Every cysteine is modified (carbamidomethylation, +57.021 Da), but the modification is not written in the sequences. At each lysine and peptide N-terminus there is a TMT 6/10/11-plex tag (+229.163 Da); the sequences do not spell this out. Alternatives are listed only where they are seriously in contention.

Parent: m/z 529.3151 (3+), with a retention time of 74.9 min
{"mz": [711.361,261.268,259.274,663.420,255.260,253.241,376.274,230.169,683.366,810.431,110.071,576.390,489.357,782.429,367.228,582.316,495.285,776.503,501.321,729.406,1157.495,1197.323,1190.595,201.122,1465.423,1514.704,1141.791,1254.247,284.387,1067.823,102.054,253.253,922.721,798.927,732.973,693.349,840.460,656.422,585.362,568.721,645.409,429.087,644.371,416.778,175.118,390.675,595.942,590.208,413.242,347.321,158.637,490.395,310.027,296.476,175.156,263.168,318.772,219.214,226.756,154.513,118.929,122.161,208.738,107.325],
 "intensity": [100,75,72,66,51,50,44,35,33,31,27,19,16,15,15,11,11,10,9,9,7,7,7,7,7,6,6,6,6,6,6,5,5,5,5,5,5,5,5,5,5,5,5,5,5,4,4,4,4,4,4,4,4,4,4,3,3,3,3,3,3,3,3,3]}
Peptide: HQSEVISSLK (confidence 99%)
Mods: only the fixed ones | Error: -0.4 ppm | Explained intensity: 49% | Bond coverage: 9 of 9 | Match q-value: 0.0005 | From protein: Rootletin (MGAL_10B030738, A0A8B6DTX0) | Protein's organism: Mytilus galloprovincialis | Residues the ladder does not order: none
Explained peaks:
| m/z | ion |
|---|---|
| 376.274 | y1+ |
| 489.357 | y2+ |
| 576.390 | y3+ |
| 663.420 | y4+ |
| 776.503 | y5+ |
| 367.228 | b1+ |
| 495.285 | b2+ |
| 582.316 | b3+ |
| 711.361 | b4+ |
| 810.431 | b5+ |
| 645.409 | y4-H2O+ |
| 693.349 | b4-H2O+ |
| 683.366 | a4+ |
| 782.429 | a5+ |
| 102.054 | imm(E) |
| 110.071 | imm(H) |
| 230.169 | whole tag |

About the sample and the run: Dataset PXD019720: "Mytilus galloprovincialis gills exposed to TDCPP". Sample: Mytilus galloprovincialis. Experimental condition: run type: fraction series; material: gills; mixed conditions: control, solvent control (acetone) and TDCPP 10 µg/L at 7 and 28 days; extract: high pH reversed-phase peptide fraction; fraction: fraction 5. Digested with trypsin. The peptides were measured on LTQ Orbitrap Elite.